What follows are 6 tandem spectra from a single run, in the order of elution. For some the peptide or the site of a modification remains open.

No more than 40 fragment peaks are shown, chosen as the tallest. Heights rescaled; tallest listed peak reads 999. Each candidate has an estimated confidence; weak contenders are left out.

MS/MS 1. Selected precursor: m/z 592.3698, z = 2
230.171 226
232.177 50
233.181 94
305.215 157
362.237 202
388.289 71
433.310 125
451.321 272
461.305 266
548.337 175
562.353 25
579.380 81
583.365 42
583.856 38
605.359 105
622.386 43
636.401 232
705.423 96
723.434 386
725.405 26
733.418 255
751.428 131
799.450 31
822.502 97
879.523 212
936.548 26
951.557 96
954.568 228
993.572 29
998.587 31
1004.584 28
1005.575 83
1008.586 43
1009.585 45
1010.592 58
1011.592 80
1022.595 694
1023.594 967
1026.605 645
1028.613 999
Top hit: (+304.21)-GVSGAGK(+304.21)
Conf.: confident, 98%
Other candidates: nothing close
Theoretical neutral mass: 1182.7218 Da
Precursor error: +2.8 ppm
Protein match: Cytoplasmic dynein 1 heavy chain 1 (Dync1h1, Q9JHU4)
Position in protein: 2935-2941
Precursor neutral mass: 1182.725 Da
Peak labels:
mz,ion
723.43,y5
451.32,y1
461.31,b2
733.42,b6
636.40,y4
362.24,b1
548.34,b3
305.22,tag ion
433.31,a2
605.36,b4
822.50,y6
705.42,y5-18
579.38,y3
583.37,parent-18^2
583.86,parent-17^2
562.35,y3-17

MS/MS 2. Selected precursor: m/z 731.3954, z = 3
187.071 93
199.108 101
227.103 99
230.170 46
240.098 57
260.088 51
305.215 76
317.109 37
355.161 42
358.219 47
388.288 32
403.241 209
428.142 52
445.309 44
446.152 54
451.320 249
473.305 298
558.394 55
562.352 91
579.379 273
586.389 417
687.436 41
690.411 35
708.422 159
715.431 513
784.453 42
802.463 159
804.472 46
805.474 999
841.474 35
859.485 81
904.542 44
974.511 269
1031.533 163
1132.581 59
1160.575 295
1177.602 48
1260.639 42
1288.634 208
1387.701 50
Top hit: (+304.21)-PALESGDGEQVPEQK(+304.21)
Conf.: confident, 99%
Other candidates: nothing close
Theoretical neutral mass: 2191.1618 Da
Precursor error: +1.2 ppm
Protein match: Ubiquitin carboxyl-terminal hydrolase 5 (Usp5, P56399)
Position in protein: 392-406
Precursor neutral mass: 2191.164 Da
Peak labels:
mz,ion
805.47,y4
715.43,b4
586.39,b3
473.31,b2
1160.58,b9
579.38,y2
974.51,b7
451.32,y1
403.24,y4^2
1288.63,b10
1031.53,b8
708.42,y3
802.46,b5
199.11,int PE-28
227.10,int PE
187.07,int GE
562.35,y2-17
859.49,b6
305.22,tag ion
1132.58,a9
558.39,a3
260.09,int SGD
1387.70,b11
445.31,a2
904.54,y5
355.16,int PEQ
1260.64,a10
784.45,b5-18
687.44,a4
317.11,int SGDG
690.41,y3-18
841.47,b6-18

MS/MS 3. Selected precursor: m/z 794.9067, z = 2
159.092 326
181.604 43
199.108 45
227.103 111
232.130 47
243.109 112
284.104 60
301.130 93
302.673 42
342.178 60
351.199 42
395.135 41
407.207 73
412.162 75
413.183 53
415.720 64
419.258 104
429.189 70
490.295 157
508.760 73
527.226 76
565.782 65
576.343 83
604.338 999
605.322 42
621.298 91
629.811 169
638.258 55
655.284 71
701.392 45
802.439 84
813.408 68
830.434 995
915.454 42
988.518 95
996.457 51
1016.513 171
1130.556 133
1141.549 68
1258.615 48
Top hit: (+304.21)-NANPEWNQVVN
Conf.: confident, 99%
Other candidates: nothing close
Theoretical neutral mass: 1587.7966 Da
Precursor error: +1.4 ppm
Protein match: Myoferlin (Myof, Q69ZN7)
Position in protein: 416-426
Precursor neutral mass: 1587.799 Da
Peak labels:
mz,ion
604.34,b3
830.43,b5
159.09,immonium W
1016.51,b6
490.30,b2
1130.56,b7
243.11,int NQ
227.10,int PE
419.26,b1
988.52,a6
301.13,int WN
802.44,a5
576.34,a3
527.23,int NPEW
655.28,int PEWNQ
429.19,int WNQ
813.41,b5-17
342.18,int NQV
413.18,int PEW
1258.62,b8
232.13,y2
701.39,b4
199.11,int PE-28

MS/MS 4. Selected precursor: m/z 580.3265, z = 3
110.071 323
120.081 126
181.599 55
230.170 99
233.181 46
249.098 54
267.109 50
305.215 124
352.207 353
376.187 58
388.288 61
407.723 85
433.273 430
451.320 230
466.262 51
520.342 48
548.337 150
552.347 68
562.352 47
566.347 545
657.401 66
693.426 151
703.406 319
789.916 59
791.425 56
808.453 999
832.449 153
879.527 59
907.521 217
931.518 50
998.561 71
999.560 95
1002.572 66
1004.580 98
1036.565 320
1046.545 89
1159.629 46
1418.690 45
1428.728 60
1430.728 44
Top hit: (+304.21)-QFLDVEHS(+27.99)K(+304.21)
Conf.: probable, 90%
Other candidates: nothing close
Theoretical neutral mass: 1737.9547 Da
Precursor error: +1.7 ppm
Protein match: Fatty acid synthase (Fasn, P19096)
Position in protein: 2367-2375
Precursor neutral mass: 1737.958 Da
Peak labels:
mz,ion
808.45,b4
566.35,y2
433.27,b1
352.21,y3^2
110.07,immonium H
1036.57,b6
703.41,y3
451.32,y1
907.52,b5
832.45,y4
693.43,b3
548.34,y2-18
120.08,immonium F
305.22,tag ion
1046.55,y6
407.72,y4-18^2
552.35,a2
879.53,a5
376.19,int FLD
791.43,b4-17
249.10,int EH-18
466.26,y5^2
931.52,y5
267.11,int EH
1159.63,y7

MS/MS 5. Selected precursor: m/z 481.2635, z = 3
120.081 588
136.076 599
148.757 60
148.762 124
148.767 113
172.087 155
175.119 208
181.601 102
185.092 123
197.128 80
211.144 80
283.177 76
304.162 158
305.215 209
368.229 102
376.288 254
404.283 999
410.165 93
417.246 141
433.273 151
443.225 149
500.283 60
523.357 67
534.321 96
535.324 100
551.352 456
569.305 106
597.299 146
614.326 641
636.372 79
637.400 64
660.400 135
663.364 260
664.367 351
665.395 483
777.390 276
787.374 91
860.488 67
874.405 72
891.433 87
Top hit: (+304.21)-VFNYNT(-18.01)LER
Conf.: probable, 90%
Other candidates: nothing close
Theoretical neutral mass: 1440.7686 Da
Precursor error: +0.0 ppm
Protein match: Coatomer subunit beta' (Copb2, O55029)
Position in protein: 83-91
Precursor neutral mass: 1440.769 Da
Peak labels:
mz,ion
404.28,b1
614.33,y5
136.08,immonium Y
120.08,immonium F
665.40,b3
551.35,b2
777.39,y6
376.29,a1
305.22,tag ion
175.12,y1
304.16,y2
597.30,y5-17
417.25,y3
891.43,y7
197.13,int T(-18.01)L
874.41,y7-17
523.36,a2
637.40,a3
500.28,y4

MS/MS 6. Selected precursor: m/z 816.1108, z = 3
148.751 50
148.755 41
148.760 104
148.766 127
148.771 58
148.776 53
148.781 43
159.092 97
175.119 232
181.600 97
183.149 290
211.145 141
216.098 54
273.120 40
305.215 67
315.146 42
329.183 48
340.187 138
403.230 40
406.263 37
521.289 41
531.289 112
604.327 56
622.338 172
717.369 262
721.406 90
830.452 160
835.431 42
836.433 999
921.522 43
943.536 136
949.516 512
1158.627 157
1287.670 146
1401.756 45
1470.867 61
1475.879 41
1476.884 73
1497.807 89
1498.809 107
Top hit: (+304.21)-TS(+27.99)TVDLPIESQLLWQLDR
Conf.: likely, 80%
Other candidates: (+304.21)-T(+27.99)STVDLPIESQLLWQLDR - unlikely, 5%
The doubt is over which residue is modified.
Protein match: Heat shock 70 kDa protein 4 (Hspa4, Q571M2)
Position in protein: 664-681
Precursor neutral mass: 2445.311 Da
Peak labels under the best match:
mz,ion
836.43,b5
949.52,b6
183.15,int LP-28
717.37,y5
175.12,y1
622.34,b3
830.45,y6
1158.63,y9
1287.67,y10
211.15,int LP
340.19,int PIE
943.54,y7
531.29,y4
1498.81,y12 13C
159.09,immonium W
721.41,b4
1497.81,y12
305.22,tag ion
604.33,b3-18
216.10,int SQ
329.18,int SQL
921.52,a6
315.15,int WQ
521.29,b2
403.23,y3
273.12,y2-17
406.26,b1

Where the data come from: Taxonomy: Mus musculus. Sample details: multiplex: pooled TMTpro-16plex channels of mixed experimental conditions. The digesting enzyme was trypsin. Setup: Orbitrap Eclipse, HCD.